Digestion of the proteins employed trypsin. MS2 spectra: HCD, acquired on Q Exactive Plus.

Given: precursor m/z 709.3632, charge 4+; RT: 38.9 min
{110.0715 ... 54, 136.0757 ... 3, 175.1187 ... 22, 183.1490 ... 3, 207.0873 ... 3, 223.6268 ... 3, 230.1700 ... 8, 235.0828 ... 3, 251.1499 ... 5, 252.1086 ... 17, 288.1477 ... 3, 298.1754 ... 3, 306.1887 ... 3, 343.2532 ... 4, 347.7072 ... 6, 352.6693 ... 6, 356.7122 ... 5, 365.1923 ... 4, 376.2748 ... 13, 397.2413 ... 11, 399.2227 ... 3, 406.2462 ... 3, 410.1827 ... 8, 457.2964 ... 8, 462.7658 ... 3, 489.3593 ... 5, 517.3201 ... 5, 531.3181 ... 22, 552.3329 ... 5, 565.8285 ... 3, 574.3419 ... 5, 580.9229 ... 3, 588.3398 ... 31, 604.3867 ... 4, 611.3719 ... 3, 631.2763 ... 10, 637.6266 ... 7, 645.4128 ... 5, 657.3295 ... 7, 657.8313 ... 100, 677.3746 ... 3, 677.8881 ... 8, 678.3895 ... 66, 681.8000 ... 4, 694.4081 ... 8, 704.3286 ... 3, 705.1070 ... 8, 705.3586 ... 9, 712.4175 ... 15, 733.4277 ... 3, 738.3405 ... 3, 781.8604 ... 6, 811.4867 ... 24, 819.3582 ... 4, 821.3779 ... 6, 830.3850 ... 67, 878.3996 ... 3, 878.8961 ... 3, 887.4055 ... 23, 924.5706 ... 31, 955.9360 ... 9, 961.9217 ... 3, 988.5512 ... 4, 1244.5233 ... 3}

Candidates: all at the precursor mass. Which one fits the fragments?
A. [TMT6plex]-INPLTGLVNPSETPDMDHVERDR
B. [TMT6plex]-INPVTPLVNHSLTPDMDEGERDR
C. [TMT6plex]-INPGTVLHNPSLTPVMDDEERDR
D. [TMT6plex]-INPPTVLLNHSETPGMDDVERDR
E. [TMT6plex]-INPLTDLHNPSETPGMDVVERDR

(C)

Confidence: high, 99%
Explained peaks:
ion	m/z
y1+	175.1187
y3++	223.6268
y4++	288.1477
y5+	704.3286
y5++	352.6693
y6+	819.3582
y6++	410.1827
y10++	631.2763
y11++	681.8000
y12++	738.3405
y13++	781.8604
y14++	830.3850
y15++	887.4055
y16++	955.9360
y16+++	637.6266
b1+	343.2532
b2+	457.2964
b4+	611.3719
b5+	712.4175
b6+	811.4867
b7+	924.5706
b8++	531.3181
b9++	588.3398
y10-NH3+	1244.5233
y14-H2O++	821.3779
y15-H2O++	878.3996
y15-NH3++	878.8961
b5-H2O+	694.4081
prec-NH3++++	705.1070
LH internal	251.1499
HN internal	252.1086
PSL internal	298.1754
LHN internal	365.1923
PSLT internal	399.2227
imm H	110.0715
whole tag	230.1700
prec-NH3++++ isotope	705.3586